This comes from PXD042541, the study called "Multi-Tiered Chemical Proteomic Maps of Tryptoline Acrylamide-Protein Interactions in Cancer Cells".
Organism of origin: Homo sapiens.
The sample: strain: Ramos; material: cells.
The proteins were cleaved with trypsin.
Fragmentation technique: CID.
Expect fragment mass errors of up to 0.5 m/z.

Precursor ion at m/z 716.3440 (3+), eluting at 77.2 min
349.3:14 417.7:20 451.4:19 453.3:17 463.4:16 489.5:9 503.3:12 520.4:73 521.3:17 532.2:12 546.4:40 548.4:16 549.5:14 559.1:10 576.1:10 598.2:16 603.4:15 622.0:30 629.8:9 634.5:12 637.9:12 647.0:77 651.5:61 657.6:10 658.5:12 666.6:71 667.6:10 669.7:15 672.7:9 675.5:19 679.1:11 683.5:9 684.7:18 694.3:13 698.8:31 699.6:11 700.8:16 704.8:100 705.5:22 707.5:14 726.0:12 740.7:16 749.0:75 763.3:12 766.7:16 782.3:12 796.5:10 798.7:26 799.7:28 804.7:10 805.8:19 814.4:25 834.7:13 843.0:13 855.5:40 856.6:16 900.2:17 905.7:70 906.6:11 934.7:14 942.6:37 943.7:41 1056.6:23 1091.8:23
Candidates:
* [TMTpro]-ALSEEAWNSGFMGNSSR (0.99)
Modifications: a TMTpro tag on the N-terminus
Molecular formula: C85[13C]7H140N24[15N]2O31S
Monoisotopic mass: 2146.0074 Da
Matched intensity: 54%
Bond coverage: 12 of 16
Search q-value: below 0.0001
Protein match: Isoform 3 of Ligand-dependent corepressor (LCOR, Q96JN0-3)
Species: Homo sapiens
Stretches of unproven order: A1-L2, S3-E5, S16-R17
Marked peaks: y3+ at 349.3 | y4+ at 463.4 | b2+ at 489.5 | y5-NH3+ at 503.3 | y5+ at 520.4 | y5+ iso1 at 521.3 | b8++ at 603.4 | y11++ at 622.0 | b9++ at 647.0 | y6+ at 651.5 | y12++ at 657.6 | b10-H2O++ at 666.6 | b10++ at 675.5 | b11++ at 749.0 | b5+ at 834.7 | b13++ at 843.0 | y8+ at 855.5 | y8+ iso1 at 856.6 | b14++ at 900.2 | b6+ at 905.7 | b6+ iso1 at 906.6 | y9+ at 942.6 | b15++ at 943.7 | y10+ at 1056.6 | b7+ at 1091.8